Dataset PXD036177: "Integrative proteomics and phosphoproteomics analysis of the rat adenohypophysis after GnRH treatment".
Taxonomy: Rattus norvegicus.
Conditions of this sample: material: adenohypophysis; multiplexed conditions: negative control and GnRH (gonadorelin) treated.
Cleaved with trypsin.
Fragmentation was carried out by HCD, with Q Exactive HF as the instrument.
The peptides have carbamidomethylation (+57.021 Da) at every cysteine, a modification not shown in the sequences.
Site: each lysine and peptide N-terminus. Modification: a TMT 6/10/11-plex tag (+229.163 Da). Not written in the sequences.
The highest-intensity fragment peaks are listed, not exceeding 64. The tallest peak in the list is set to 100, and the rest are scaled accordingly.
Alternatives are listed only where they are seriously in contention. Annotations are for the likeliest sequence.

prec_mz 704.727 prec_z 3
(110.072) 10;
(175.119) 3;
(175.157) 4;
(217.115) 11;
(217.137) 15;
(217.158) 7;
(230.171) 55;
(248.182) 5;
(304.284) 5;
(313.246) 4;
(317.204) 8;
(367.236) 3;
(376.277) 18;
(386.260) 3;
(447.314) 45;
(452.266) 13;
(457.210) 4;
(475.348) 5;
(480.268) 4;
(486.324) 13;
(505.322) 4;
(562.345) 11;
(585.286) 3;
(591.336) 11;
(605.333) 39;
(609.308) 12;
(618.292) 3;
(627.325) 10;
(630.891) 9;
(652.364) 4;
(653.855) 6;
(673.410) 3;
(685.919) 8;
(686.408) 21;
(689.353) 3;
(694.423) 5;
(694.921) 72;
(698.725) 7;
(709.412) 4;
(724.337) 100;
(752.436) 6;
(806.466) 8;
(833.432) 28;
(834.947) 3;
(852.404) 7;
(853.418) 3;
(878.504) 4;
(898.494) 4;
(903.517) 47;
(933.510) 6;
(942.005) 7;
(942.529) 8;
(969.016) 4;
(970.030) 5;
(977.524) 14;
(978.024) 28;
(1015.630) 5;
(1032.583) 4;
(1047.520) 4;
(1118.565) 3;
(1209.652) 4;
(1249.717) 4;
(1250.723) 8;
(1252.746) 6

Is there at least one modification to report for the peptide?
Affirmative: deamidation on N4.

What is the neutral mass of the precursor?
That works out to 2111.159 Da: (m/z − 1.00728) × 3.

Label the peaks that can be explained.
230.171 intact tag, 317.204 b1+, 376.277 y1+, 447.314 y2+, 452.266 y6++, 457.210 int(PPFD), 480.268 b2+, 486.324 int(QK), 562.345 y3+, 605.333 b6++, 609.308 b3+, 630.891 y7++, 653.855 b7++, 685.919 y8-H2O++, 686.408 y8-NH3++, 694.921 y8++, 698.725 p-H2O+++, 709.412 y4+, 724.337 b4+, 752.436 y9++, 806.466 y5+, 833.432 b10++, 852.404 b5+, 898.494 y11++, 903.517 y6+, 1209.652 b6+

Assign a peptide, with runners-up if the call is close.
SYEN(+0.98)QKPPFDAK, probability 0.99

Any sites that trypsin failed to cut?
No site was missed.

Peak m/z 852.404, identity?
The m/z 852.404 peak is b5+, meaning the first 5 residues (SYENQ), charge 1+.